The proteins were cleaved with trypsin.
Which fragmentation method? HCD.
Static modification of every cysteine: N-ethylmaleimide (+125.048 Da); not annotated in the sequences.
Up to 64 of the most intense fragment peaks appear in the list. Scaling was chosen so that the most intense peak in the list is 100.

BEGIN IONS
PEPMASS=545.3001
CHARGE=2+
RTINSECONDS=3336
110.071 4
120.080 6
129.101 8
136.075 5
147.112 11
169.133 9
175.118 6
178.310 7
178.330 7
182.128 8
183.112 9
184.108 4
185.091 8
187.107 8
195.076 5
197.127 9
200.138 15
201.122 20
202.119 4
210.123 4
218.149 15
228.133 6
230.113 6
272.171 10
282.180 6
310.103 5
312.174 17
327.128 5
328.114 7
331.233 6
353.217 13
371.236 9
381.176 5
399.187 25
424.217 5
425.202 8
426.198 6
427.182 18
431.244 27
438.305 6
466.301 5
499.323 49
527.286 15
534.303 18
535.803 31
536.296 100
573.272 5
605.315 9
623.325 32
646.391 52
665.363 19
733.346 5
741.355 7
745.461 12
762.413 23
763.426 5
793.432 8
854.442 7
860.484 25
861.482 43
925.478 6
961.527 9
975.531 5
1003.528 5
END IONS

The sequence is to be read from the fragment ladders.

The precursor at m/z 545.3001 with charge 2+ has a neutral mass of 1088.586 Da.

The y ions, taken from the C-terminus, build up from water plus a proton (19.018):
y1 147.112: +128.094 = K
y2 218.149: +71.037 = A
y3 331.233: +113.084 = L/I
y5 499.323: +168.090 = a gap that could be A + P
y6 646.391: +147.068 = F
y7 745.461: +99.070 = V
y8 860.484: +115.023 = D
y9 961.527: +101.043 = T
From the end of the y ladder to the whole peptide (MH+): 128.07 = Q

Reading, N- to C-terminus: QTDVF<gap 168.090>LAK (unresolved stretches are given as masses). Each L may be isoleucine.

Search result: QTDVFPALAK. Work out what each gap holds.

168.090: PA, 168.090 by calculation
Whole peptide: calculated 1088.587 Da, measured 1088.586.

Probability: 0.99
Annotation: 536.296 (precursor-H2O++), 646.391 (y6), 499.323 (y5), 860.484 (y8), 201.122 (y2-NH3), 427.182 (b4-NH3), 200.138 (y2-H2O), 218.149 (y2), 353.217 (int. PALA), 745.461 (y7), 147.112 (y1), 961.527 (y9), 129.101 (y1-H2O), 741.355 (b7-H2O), 328.114 (b3-NH3), 854.442 (b8-H2O), 426.198 (b4-H2O), 120.080 (immonium F), 230.113 (b2), 925.478 (b9-H2O), 282.180 (int. PAL), 331.233 (y3), 327.128 (b3-H2O), 202.119 (a2)